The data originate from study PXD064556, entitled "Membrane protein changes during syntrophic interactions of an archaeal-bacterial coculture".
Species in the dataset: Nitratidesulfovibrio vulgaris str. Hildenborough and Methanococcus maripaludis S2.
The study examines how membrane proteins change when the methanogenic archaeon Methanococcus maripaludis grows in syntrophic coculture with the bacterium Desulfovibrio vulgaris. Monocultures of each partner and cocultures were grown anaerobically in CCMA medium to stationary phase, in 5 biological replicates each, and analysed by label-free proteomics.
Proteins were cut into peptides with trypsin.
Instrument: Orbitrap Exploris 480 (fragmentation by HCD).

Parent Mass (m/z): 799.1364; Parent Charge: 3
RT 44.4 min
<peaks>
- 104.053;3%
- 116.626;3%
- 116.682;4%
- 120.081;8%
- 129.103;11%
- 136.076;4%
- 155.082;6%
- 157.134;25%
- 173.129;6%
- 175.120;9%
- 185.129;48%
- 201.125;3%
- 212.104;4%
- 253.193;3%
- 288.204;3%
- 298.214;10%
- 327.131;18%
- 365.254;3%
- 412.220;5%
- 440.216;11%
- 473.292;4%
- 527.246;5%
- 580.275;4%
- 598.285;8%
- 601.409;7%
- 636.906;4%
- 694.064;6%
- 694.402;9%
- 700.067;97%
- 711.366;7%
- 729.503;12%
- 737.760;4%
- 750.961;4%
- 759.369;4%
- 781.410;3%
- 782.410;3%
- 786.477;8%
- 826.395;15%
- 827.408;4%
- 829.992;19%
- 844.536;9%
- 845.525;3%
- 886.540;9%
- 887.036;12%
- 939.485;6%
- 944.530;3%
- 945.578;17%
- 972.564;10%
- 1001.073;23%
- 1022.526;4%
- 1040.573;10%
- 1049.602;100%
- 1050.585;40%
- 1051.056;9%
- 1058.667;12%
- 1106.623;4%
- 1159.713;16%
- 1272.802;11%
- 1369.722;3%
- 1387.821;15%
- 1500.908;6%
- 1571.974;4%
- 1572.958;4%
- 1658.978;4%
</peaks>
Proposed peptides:
#1 ALIPGGDLSALDLTLTDKTLVLR (0.99)
Matched intensity: 74% | Bond coverage: 18 of 22 | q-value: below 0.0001 | From protein: Heat shock protein, Hsp20 family (DVU_0657, Q72EC1)
Interpreted peaks: 175.120: y1+ | 288.204: y2+ | 601.409: y5+ | 729.503: y6+ | 365.254: y6++ | 844.536: y7+ | 945.578: y8+ | 473.292: y8++ | 1058.667: y9+ | 1159.713: y10+ | 1272.802: y11+ | 636.906: y11++ | 1387.821: y12+ | 1500.908: y13+ | 750.961: y13++ | 786.477: y14++ | 1658.978: y15+ | 829.992: y15++ | 886.540: y16++ | 972.564: y18++ | 1001.073: y19++ | 1049.602: y20++ | 700.067: y20+++ | 737.760: y21+++ | 185.129: b2+ | 298.214: b3+ | 157.134: a2+ | 155.082: PG internal | 173.129: LS-CO internal | 201.125: LS internal | 212.104: PGG internal | 327.131: PGGD internal | 440.216: PGGDL internal | 527.246: PGGDLS internal | 887.036: y16++ 13C